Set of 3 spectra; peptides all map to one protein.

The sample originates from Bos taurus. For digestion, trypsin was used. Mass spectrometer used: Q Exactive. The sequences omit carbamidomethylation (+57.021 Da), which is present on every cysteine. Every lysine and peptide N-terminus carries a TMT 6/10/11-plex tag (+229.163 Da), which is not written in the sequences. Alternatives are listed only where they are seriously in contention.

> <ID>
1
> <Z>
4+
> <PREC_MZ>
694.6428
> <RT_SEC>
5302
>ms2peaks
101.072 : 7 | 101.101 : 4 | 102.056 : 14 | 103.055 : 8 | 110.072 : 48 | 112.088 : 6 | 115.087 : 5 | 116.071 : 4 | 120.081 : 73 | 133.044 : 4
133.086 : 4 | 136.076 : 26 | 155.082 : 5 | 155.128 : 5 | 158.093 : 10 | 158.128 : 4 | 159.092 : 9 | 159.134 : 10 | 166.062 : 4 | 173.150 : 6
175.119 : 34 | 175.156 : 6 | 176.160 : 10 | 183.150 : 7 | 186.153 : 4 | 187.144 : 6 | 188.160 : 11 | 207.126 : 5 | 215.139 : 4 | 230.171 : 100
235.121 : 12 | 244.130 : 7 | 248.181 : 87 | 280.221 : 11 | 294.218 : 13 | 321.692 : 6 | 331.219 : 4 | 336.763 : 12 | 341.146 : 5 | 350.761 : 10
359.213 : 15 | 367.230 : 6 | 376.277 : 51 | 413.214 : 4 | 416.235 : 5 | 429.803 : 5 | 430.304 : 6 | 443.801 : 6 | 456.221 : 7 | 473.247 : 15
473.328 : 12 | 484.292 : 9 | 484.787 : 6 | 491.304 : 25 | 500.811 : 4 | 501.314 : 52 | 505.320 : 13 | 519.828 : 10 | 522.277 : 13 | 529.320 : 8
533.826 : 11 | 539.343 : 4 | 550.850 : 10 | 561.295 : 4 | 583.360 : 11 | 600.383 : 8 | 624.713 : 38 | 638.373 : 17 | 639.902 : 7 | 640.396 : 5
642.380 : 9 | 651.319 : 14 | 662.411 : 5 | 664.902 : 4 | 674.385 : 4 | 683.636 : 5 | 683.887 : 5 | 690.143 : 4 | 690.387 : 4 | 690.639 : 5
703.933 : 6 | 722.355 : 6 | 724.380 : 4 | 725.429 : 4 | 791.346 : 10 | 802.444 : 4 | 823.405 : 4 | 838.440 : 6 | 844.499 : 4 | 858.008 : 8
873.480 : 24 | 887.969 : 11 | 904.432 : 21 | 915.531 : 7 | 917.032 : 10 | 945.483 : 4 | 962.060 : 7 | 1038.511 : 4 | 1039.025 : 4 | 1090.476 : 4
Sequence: KIWDVVEKADIGCTPGSGR - near certain
Peak labels:
* 102.06 = imm E
* 112.09 = imm R-NH3
* 133.04 = imm C(cam)
* 158.09 = y1-NH3
* 159.09 = imm W
* 175.12 = y1
* 230.17 = intact tag
* 294.22 = b1^2+
* 350.76 = b2^2+
* 443.80 = b3^2+
* 456.22 = y5-NH3
* 473.25 = y5
* 501.31 = b4^2+
* 550.85 = b5^2+
* 600.38 = b6^2+
* 624.71 = b10^3+
* 662.41 = b11^3+
* 664.90 = b7^2+
* 690.14 = precursor-H2O^4+
* 690.39 = precursor-NH3^4+
* 690.64 = precursor-NH3^4+ isotope
* 724.38 = y12^2+
* 791.35 = y8
* 838.44 = y14^2+
* 887.97 = y15^2+
* 904.43 = y9
* 945.48 = y16^2+

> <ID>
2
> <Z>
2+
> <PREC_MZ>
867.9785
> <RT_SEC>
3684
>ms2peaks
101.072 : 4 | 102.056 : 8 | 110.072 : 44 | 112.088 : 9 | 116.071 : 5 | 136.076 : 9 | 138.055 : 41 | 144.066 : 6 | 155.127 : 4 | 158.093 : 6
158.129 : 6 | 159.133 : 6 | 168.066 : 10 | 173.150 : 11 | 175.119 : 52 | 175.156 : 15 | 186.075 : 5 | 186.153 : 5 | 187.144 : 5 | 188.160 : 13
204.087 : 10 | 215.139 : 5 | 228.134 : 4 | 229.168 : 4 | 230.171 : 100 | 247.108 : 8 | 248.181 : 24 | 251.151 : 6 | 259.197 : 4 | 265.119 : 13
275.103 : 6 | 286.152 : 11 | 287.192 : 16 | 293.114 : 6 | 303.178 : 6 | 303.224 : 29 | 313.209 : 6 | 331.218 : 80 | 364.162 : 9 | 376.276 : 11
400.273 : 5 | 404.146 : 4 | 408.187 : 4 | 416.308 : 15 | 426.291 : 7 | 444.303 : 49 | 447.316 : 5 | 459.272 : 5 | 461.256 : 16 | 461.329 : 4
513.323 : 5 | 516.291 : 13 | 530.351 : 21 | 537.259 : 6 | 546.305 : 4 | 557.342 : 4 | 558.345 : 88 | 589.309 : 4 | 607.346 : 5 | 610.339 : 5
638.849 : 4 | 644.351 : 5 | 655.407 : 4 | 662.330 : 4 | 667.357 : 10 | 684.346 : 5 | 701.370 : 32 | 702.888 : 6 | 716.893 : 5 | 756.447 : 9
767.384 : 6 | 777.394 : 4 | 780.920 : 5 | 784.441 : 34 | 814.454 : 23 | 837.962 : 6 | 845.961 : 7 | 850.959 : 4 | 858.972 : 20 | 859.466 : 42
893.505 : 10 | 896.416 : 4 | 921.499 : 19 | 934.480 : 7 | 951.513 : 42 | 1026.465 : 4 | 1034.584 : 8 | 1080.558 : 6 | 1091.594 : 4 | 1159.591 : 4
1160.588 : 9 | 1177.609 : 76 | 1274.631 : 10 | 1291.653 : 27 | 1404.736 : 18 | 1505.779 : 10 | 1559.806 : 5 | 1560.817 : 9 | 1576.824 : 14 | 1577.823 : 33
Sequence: TLNPEHLGQGGVQR - near certain
Peak labels:
* 101.07 = imm Q
* 102.06 = imm E
* 110.07 = imm H
* 112.09 = imm R-NH3
* 158.09 = y1-NH3
* 175.12 = y1
* 228.13 = LN internal
* 230.17 = intact tag
* 251.15 = HL internal
* 286.15 = y2-NH3
* 303.18 = y2
* 303.22 = a1
* 331.22 = b1
* 364.16 = PEH internal
* 416.31 = a2
* 426.29 = b2-H2O
* 444.30 = b2
* 459.27 = y4
* 516.29 = y5
* 530.35 = a3
* 546.31 = b8^2+
* 558.35 = b3
* 589.31 = y11^2+
* 610.34 = b9^2+
* 638.85 = b10^2+
* 644.35 = y6
* 662.33 = PEHLGQ internal
* 667.36 = b11^2+
* 684.35 = y7-NH3
* 701.37 = y7
* 716.89 = b12^2+
* 756.45 = a5
* 780.92 = b13^2+
* 784.44 = b5
* 814.45 = y8
* 858.97 = precursor-H2O^2+
* 859.47 = precursor-NH3^2+
* 893.51 = a6
* 921.50 = b6
* 934.48 = y9-NH3
* 951.51 = y9
* 1034.58 = b7
* 1080.56 = y10
* 1159.59 = y11-H2O
* 1160.59 = y11-NH3
* 1177.61 = y11
* 1274.63 = y12-NH3
* 1291.65 = y12
* 1404.74 = y13

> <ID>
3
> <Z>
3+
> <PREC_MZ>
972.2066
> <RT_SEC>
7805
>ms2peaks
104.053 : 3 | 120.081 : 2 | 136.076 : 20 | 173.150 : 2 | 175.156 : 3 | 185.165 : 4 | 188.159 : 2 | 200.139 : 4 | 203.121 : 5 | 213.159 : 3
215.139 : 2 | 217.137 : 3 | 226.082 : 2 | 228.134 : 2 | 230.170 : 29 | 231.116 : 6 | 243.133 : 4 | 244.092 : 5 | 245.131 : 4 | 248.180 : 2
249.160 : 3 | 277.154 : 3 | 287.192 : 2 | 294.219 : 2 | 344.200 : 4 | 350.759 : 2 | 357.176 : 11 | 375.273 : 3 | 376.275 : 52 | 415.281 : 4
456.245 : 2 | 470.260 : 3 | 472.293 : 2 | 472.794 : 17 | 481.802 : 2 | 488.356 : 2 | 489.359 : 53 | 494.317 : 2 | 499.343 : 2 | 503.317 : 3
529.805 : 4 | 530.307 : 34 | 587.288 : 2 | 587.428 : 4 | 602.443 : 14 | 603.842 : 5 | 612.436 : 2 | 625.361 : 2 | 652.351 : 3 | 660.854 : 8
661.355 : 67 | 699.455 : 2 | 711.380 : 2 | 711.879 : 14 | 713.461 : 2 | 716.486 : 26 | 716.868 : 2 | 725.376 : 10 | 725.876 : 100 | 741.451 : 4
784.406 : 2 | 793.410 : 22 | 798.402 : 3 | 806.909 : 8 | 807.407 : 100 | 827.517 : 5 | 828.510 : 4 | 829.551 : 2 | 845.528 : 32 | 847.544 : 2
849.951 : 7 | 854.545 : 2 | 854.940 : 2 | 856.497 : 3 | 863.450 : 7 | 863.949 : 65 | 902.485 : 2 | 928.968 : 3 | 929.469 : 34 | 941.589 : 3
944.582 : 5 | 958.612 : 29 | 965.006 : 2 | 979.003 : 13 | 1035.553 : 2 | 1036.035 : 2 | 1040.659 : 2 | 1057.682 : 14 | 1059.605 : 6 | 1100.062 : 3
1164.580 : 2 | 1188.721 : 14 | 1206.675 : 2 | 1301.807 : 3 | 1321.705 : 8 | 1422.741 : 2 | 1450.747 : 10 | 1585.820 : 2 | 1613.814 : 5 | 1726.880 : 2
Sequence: KLEDDFDEYIMVIENIIK - near certain
Peak labels:
* 104.05 = imm M
* 120.08 = imm F
* 136.08 = imm Y
* 185.17 = VI-CO internal
* 200.14 = NI-CO internal
* 203.12 = MV-CO internal
* 213.16 = VI internal
* 215.14 = LE-CO internal
* 217.14 = IM-CO internal
* 226.08 = EN-H2O internal
* 228.13 = NI internal
* 230.17 = intact tag
* 231.12 = MV internal
* 243.13 = LE internal
* 244.09 = EN internal
* 245.13 = IM internal
* 249.16 = YI-CO internal
* 277.15 = YI internal
* 294.22 = b1^2+
* 344.20 = IMV internal
* 350.76 = b2^2+
* 357.18 = IEN internal
* 376.28 = y1
* 415.28 = b3^2+
* 456.25 = VIEN internal
* 470.26 = IENI internal
* 472.79 = b4^2+
* 489.36 = y2
* 530.31 = b5^2+
* 587.43 = b1
* 602.44 = y3
* 603.84 = b6^2+
* 652.35 = b7-H2O^2+
* 661.36 = b7^2+
* 699.46 = y4-NH3
* 716.49 = y4
* 716.87 = b8-H2O^2+
* 725.88 = b8^2+
* 798.40 = b9-H2O^2+
* 807.41 = b9^2+
* 827.52 = y5-H2O
* 829.55 = b3
* 845.53 = y5
* 854.94 = b10-H2O^2+
* 863.95 = b10^2+
* 929.47 = b11^2+
* 941.59 = y6-NH3
* 944.58 = b4
* 958.61 = y6
* 979.00 = b12^2+
* 1035.55 = b13^2+
* 1040.66 = y7-NH3
* 1057.68 = y7
* 1059.61 = b5
* 1100.06 = b14^2+
* 1188.72 = y8
* 1206.68 = b6
* 1301.81 = y9
* 1321.71 = b7
* 1422.74 = a8
* 1450.75 = b8
* 1585.82 = a9
* 1613.81 = b9
* 1726.88 = b10

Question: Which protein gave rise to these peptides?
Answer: Complement C3 (C3, Q2UVX4).